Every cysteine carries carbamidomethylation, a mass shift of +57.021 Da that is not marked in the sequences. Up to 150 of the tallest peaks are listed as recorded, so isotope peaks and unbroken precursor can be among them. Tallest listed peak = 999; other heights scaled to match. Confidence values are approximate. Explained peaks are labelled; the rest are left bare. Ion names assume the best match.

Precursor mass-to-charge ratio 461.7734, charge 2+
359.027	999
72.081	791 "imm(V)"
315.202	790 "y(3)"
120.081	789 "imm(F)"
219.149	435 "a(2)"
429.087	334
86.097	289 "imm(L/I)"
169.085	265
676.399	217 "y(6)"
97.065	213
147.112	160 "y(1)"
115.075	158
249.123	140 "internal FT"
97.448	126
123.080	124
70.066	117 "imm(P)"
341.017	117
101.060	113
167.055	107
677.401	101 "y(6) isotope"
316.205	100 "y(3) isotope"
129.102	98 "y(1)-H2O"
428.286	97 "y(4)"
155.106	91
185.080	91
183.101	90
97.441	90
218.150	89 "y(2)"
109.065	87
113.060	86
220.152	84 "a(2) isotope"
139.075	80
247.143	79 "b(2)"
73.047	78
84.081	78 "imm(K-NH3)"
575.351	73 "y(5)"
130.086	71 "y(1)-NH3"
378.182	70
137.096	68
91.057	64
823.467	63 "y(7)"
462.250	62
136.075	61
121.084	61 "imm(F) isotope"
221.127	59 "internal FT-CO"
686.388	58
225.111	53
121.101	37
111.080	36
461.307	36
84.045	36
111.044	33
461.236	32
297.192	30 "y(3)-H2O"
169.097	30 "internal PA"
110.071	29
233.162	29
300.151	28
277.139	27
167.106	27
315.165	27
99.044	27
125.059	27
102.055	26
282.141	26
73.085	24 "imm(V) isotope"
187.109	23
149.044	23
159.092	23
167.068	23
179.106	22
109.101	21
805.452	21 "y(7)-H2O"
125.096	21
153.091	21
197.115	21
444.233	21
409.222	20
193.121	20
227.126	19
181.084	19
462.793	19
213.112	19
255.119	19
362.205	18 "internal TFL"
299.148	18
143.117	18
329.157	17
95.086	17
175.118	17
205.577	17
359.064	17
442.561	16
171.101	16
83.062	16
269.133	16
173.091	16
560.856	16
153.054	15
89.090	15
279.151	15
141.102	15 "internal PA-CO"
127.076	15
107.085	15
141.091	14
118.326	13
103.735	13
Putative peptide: VFTFLPAK
Confidence: near certain
Modified residues: none; Elemental formula: C47H71N9O10; Calculated monoisotopic mass: 921.5324 Da; Explained intensity: 50%; Bond coverage: 7 of 7; Protein's organism: Mus musculus; Measured neutral mass: 921.532 Da; Stretches of unproven order: none

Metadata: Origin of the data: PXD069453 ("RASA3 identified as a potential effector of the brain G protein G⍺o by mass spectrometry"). The analysed material came from Mus musculus. Experimental condition: material: whole brain lysate immunoprecipitate; treatment: control IgG IP; extract: gel plug in-gel tryptic digest. Peptides were generated by digestion with trypsin. Peptides were fragmented with HCD and the spectra were recorded on Q Exactive Plus.